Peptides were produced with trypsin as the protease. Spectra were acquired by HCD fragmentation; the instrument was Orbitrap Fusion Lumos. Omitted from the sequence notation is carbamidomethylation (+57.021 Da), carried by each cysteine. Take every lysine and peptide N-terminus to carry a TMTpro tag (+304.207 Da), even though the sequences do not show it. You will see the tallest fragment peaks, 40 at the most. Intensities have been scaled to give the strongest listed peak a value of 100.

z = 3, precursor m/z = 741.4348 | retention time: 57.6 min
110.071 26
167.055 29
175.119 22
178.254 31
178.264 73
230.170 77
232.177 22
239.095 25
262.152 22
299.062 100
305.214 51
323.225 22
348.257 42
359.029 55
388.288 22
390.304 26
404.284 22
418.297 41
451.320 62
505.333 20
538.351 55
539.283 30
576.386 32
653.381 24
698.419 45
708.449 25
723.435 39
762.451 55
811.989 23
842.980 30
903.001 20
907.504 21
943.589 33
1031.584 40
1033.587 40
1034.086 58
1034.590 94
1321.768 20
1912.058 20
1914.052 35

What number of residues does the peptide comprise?
A total of 12 residues.

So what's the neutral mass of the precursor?
Neutral mass: 2221.283 Da; formula: (m/z − 1.00728) × 3.

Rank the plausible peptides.
ISSVSEVMKDSK 99%

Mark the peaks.
305.214  cleaved tag
390.304  a1
418.297  b1
451.320  y1
505.333  b2
538.351  y2
653.381  y3
842.980  b10++
903.001  y11++
907.504  b6